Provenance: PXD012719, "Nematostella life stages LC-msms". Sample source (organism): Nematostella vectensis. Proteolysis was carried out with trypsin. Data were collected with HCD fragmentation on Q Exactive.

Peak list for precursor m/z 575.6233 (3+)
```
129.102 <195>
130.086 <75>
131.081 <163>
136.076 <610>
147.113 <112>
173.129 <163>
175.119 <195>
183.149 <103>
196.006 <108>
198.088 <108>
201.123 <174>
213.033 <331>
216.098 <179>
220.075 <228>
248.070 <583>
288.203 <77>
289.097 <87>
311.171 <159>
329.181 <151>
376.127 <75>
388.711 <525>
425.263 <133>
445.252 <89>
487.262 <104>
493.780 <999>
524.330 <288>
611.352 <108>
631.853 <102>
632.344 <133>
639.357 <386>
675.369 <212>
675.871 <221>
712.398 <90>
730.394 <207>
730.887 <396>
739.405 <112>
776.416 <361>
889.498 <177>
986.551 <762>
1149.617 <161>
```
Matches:
  SC(cam)QSIYPLHDVHIR (99%)
Modifications: carbamidomethylation on C2 | Calculated monoisotopic mass: 1723.8464 Da | Error: +1.0 ppm | Explained intensity: 84% | Bonds covered: 12 of 13 | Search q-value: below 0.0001 | Protein match: Small ribosomal subunit protein eS1 (v1g242621, A7S3J7) | Residues: 199-212 | Neutral mass: 1723.848 Da | Residues the ladder does not order: S1-C2
Explained peaks: imm(Y) = 136.076 | int(SI-CO) = 173.129 | y(1)+ = 175.119 | int(QS-H2O) = 198.088 | int(SI) = 201.123 | int(QS) = 216.098 | a(2)+ = 220.075 | b(2)+ = 248.070 | y(2)+ = 288.203 | int(C(cam)Q) = 289.097 | int(QSI-H2O) = 311.171 | int(QSI) = 329.181 | b(3)+ = 376.127 | y(6)++ = 388.711 | y(3)+ = 425.263 | y(7)++ = 445.252 | y(8)++ = 493.780 | y(4)+ = 524.330 | y(10)++ = 631.853 | y(5)+ = 639.357 | y(11)++ = 675.369 | y(11)++ isotope = 675.871 | y(12)-H2O++ = 730.394 | y(12)-NH3++ = 730.887 | y(12)++ = 739.405 | y(6)+ = 776.416 | y(7)+ = 889.498 | y(8)+ = 986.551 | y(9)+ = 1149.617